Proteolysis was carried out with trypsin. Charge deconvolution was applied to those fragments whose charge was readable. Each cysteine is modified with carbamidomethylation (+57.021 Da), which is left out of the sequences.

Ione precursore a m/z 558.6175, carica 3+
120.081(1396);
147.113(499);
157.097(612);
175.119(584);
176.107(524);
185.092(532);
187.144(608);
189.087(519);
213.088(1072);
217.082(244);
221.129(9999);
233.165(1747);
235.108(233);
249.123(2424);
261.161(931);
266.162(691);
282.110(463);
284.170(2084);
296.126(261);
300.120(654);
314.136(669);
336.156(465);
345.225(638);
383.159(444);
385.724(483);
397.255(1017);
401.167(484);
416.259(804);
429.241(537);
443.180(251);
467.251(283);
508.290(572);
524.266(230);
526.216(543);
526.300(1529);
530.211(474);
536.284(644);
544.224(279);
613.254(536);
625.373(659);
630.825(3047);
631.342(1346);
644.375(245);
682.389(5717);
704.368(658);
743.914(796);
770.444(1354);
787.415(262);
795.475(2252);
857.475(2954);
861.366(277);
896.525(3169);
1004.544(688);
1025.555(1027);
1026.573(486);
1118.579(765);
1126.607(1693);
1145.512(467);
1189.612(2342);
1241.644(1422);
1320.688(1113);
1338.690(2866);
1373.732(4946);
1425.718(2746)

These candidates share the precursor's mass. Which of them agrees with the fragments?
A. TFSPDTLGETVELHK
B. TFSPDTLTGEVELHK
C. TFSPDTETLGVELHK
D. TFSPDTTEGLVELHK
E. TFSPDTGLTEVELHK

C, which is TFSPDTETLGVELHK. b and y ions matched in the spectrum: 12 for A, 12 for B, 15 for C, 13 for D and 12 for E.

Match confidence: very high
Ion assignments: immonium F (120.081), y1 (147.113), internal GV (157.097), internal SP (185.092), internal DT-CO (189.087), internal PD (213.088), internal DT (217.082), a2 (221.129), internal FS (235.108), b2 (249.123), y2-H2O (266.162), internal SPD-H2O (282.110), y2 (284.170), internal PDT-H2O (296.126), internal SPD (300.120), internal PDT (314.136), b3 (336.156), y3 (397.255), internal SPDT (401.167), internal PDTE (443.180), y4-H2O (508.290), y4 (526.300), internal PDTET (544.224), y5 (625.373), y6 (682.389), y13-H2O++ (704.368), y7 (795.475), b8-H2O (861.366), y8 (896.525), y9 (1025.555), y10 (1126.607), y11 (1241.644), y12-H2O (1320.688), y12 (1338.690), y13 (1425.718)